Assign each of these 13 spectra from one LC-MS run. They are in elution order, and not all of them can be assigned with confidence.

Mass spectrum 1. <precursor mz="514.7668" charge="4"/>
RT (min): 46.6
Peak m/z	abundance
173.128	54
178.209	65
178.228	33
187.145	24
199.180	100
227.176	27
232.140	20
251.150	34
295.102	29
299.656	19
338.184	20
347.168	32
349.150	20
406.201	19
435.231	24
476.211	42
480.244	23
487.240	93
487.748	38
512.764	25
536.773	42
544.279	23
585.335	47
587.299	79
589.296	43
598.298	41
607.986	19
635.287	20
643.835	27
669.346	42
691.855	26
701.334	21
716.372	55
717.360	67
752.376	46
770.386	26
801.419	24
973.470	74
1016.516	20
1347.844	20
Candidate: HLSPYATLTVGDSSHK[+114.0429]TK
Certainty: fairly high
Competing matches: HLSPYATLTVGDSSHKTK[+114.0429] - very low
Same sequence; the site is what is uncertain.
Mass error: -0.2 ppm
Explained peaks under the best match: y6 at 801.419 | y8 at 973.470 | y8^2 at 487.240 | y9^2 at 536.773 | y10^2 at 587.299 | y11^2 at 643.835 | b2 at 251.150 | b3 at 338.184 | b4 at 435.231 | b5 at 598.298 | b5^2 at 299.656 | b6 at 669.346 | b7 at 770.386 | b7-H2O at 752.376

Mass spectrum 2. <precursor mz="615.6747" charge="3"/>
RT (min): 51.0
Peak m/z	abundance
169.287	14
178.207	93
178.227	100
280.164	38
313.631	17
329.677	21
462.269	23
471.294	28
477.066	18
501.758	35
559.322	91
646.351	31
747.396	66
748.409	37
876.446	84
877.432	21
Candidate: KVLDGK[+114.0429]TIETSPSLSR
Certainty: low
Competing matches: K[+114.0429]VLDGKTIETSPSLSR - very low
Same sequence; the site is what is uncertain.
Explained peaks under the best match: y4 at 462.269 | y5 at 559.322 | y5^2 at 280.164 | y6 at 646.351 | y7 at 747.396 | y8 at 876.446

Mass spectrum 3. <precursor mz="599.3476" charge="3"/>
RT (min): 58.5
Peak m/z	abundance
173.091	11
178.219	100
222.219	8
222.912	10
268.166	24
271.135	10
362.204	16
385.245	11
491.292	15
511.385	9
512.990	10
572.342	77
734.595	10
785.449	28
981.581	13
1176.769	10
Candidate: ATLVK[+114.0429]STPVNVPISQK
Certainty: fairly high
Competing matches: none
Mass error: +0.3 ppm
Explained peaks: y3 at 362.204 | y5 at 572.342 | y7 at 785.449 | y9 at 981.581 | y9^2 at 491.292 | b2 at 173.091 | b4 at 385.245 | b3-H2O at 268.166

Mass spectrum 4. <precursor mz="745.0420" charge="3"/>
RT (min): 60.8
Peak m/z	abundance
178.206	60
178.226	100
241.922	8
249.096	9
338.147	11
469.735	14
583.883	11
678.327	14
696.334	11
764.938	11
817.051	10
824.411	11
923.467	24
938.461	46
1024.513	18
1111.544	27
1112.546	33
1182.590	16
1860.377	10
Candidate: AEHASSLLELASTTK[+114.0429]C[+57.0215]SSVK
Certainty: fairly high
Competing matches: none
Mass error: -0.6 ppm
Explained peaks: y7 at 923.467 | y8 at 1024.513 | y9 at 1111.544 | y10 at 1182.590 | b3 at 338.147 | b7 at 696.334 | b9 at 938.461 | b9^2 at 469.735 | b7-H2O at 678.327 | y9+i at 1112.546

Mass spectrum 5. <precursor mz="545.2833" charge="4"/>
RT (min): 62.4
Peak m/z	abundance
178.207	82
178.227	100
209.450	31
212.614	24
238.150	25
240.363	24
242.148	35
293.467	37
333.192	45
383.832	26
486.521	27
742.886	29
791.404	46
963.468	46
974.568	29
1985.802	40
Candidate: IQQLHPANAK[+114.0429]TVEWDWK
Certainty: low
Competing matches: none
Explained peaks: y2 at 333.192 | y7 at 963.468 | b2 at 242.148

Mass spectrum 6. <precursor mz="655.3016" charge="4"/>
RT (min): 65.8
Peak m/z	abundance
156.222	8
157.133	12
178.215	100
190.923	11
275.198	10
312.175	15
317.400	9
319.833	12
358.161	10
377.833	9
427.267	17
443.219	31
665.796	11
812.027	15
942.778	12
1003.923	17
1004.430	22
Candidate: ALK[+114.0429]GQYNFDHPDAFDNDLMHR
Certainty: fairly high
Competing matches: none
Mass error: +0.2 ppm
Explained peaks: y2 at 312.175 | y3 at 443.219 | y11^2 at 665.796 | y16^2 at 1003.923 | y19^3 at 812.027 | b3 at 427.267 | a2 at 157.133 | y16^2+i at 1004.430

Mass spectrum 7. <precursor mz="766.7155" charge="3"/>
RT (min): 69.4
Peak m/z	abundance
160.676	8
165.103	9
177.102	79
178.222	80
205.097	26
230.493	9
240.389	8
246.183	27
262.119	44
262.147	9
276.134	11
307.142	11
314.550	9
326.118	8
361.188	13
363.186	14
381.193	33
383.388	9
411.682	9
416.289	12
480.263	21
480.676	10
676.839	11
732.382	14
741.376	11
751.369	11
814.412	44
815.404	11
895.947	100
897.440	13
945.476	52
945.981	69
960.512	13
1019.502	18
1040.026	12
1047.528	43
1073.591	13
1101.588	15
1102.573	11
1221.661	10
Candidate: GFGFVYFQNHDAADK[+114.0429]AAVVK
Certainty: medium
Competing matches: GFGFVYFQNHDAADKAAVVK[+114.0429] - very low
Same sequence; the site is what is uncertain.
Explained peaks under the best match: y2 at 246.183 | y4 at 416.289 | y10 at 1101.588 | y12^2 at 676.839 | y14^2 at 814.412 | y15^2 at 895.947 | y16^2 at 945.476 | y18^2 at 1047.528 | b2 at 205.097 | b3 at 262.119 | a2 at 177.102 | int FQ at 276.134 | y16^2+i at 945.981

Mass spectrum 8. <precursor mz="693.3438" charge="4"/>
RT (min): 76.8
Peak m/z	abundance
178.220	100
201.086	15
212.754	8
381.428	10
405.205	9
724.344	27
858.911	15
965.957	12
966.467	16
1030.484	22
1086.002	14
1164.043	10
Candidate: EALLGVQEDVDEYVK[+114.0429]LGHEEQQK
Certainty: low
Competing matches: EALLGVQEDVDEYVKLGHEEQQK[+114.0429] - very low
Same sequence; the site is what is uncertain.
Explained peaks under the best match: y13^2 at 858.911 | y15^2 at 965.957 | y16^2 at 1030.484 | b2 at 201.086 | y17-NH3^2 at 1086.002 | y19-NH3^2 at 1164.043

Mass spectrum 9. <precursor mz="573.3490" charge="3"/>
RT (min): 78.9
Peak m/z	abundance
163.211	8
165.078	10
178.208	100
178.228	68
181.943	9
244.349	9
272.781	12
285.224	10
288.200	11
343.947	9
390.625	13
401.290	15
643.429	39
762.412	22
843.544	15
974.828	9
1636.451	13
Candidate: TPLHEIALSIK[+114.0429]LLR
Certainty: fairly high
Competing matches: none
Mass error: +0.1 ppm
Explained peaks: y2 at 288.200 | y3 at 401.290 | y4 at 643.429 | y6 at 843.544 | b7 at 762.412

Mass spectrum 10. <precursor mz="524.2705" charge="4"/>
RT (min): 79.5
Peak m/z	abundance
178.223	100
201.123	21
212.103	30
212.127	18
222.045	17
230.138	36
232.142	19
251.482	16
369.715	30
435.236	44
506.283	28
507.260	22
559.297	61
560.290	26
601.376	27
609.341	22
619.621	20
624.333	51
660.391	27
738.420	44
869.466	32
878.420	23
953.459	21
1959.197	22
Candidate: NPK[+114.0429]GFGYVTFMHLEALR
Certainty: fairly high
Competing matches: none
Mass error: +0.6 ppm
Explained peaks: y5 at 601.376 | y6 at 738.420 | y6^2 at 369.715 | y7 at 869.466 | y7^2 at 435.236 | y9^2 at 559.297 | b2 at 212.103 | b7 at 878.420

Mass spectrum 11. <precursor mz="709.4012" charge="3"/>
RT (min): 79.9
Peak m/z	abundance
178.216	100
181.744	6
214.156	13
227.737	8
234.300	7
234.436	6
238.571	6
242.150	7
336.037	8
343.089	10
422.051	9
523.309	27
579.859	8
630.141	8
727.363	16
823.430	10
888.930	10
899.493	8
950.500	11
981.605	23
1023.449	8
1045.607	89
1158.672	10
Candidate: QILENELQIPVSK[+114.0429]M[+15.9949]LLK
Certainty: medium
Competing matches: QILENELQIPVSKM[+15.9949]LLK[+114.0429] - very low
Same sequence; the site is what is uncertain.
Explained peaks under the best match: y8 at 1045.607 | y8^2 at 523.309 | b2 at 242.150 | b6 at 727.363 | y8-CH4SO at 981.605 | b8-H2O at 950.500 | a2 at 214.156

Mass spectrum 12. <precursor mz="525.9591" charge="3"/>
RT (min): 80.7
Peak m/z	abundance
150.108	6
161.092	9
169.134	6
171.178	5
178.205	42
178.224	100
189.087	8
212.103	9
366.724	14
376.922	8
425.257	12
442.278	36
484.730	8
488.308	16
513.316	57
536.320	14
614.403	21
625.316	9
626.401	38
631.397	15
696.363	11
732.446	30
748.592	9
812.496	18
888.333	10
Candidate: TSFWK[+114.0429]SVLAGPLR
Certainty: fairly high
Competing matches: none
Mass error: -0.9 ppm
Explained peaks: y4 at 442.278 | y5 at 513.316 | y6 at 626.401 | y8 at 812.496 | b2 at 189.087 | y4-NH3 at 425.257 | a2 at 161.092

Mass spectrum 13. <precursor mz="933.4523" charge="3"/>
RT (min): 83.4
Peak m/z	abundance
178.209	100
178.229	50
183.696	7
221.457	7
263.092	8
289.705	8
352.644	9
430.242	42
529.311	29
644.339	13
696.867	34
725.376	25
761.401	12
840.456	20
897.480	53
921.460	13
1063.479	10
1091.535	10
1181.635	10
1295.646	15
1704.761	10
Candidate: [+42.0106]-MEEK[+114.0429]YGGDVLAGPGGGGGLGPVDVPSAR
Certainty: fairly high
Competing matches: none
Mass error: +0.3 ppm
Explained peaks: y4 at 430.242 | y5 at 529.311 | y6 at 644.339 | y8 at 840.456 | y9 at 897.480 | y13 at 1181.635 | y16^2 at 696.867 | y17^2 at 725.376

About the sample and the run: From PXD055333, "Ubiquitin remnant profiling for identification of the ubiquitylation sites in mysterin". The biological source of the sample is Homo sapiens. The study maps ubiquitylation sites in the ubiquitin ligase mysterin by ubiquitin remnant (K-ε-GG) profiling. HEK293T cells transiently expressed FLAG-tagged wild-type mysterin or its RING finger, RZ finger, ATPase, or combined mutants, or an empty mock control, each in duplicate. Sample conditions: strain: HEK293T; material: cells; extract: K-ε-GG ubiquitin remnant peptide enrichment. Digestion was done with trypsin. Instrument used: Orbitrap Fusion Lumos. Fragmentation used: HCD.